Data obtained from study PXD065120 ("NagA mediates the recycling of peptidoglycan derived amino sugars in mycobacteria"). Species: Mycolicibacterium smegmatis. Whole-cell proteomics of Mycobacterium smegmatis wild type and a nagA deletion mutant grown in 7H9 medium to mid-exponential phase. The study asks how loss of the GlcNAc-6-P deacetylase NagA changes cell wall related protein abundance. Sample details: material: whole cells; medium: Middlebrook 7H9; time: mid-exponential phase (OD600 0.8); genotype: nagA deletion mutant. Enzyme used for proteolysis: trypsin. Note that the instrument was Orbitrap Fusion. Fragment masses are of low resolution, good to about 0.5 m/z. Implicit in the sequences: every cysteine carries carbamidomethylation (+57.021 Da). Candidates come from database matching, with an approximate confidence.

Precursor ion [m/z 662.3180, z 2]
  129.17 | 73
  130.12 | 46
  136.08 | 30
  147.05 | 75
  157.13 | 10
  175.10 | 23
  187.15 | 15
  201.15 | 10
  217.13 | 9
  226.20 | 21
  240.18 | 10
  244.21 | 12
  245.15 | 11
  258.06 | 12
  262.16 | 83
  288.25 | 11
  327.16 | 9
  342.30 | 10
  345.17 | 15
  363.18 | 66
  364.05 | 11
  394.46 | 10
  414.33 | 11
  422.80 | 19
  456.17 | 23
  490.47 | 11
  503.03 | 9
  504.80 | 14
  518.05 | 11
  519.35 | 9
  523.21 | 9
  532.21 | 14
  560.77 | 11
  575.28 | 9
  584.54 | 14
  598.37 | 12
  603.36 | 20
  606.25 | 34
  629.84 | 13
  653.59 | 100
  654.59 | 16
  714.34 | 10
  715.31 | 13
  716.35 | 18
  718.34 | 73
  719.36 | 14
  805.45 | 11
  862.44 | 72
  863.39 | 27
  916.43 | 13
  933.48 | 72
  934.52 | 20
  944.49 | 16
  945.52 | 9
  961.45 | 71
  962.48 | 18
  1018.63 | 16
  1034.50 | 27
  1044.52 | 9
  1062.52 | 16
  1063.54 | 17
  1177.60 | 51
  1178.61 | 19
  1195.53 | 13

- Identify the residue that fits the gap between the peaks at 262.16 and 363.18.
  A gap of 101.02 fits threonine (T), residue mass 101.05.

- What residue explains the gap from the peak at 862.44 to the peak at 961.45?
  The two peaks differ by 99.01; this matches valine (V), residue mass 99.07.

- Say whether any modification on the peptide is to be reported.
  No modifications to list.

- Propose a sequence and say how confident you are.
  RGQNFDSGVTDK
Confidence: firm, 99%
Competing matches: none found

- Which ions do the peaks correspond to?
  129.17 -> a1, 147.05 -> y1, 244.21 -> y2-H2O, 262.16 -> y2, 342.30 -> b3, 345.17 -> y3-H2O, 363.18 -> y3, 364.05 -> y3 iso1, 456.17 -> b4, 519.35 -> y5, 575.28 -> a5 or y11-H2O++, 584.54 -> y11++, 603.36 -> b5, 606.25 -> y6, 653.59 -> precursor-H2O++, 718.34 -> b6, 719.36 -> b6 iso1, 805.45 -> b7, 862.44 -> b8, 863.39 -> b8 iso1, 944.49 -> b9-NH3, 945.52 -> b9-NH3 iso1, 961.45 -> b9, 962.48 -> b9 iso1, 1044.52 -> b10-H2O, 1062.52 -> b10, 1177.60 -> b11, 1178.61 -> b11 iso1

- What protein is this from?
  Cell division control protein Cdc48 (MSMEG_0858, A0QQS4), residues 594 to 605.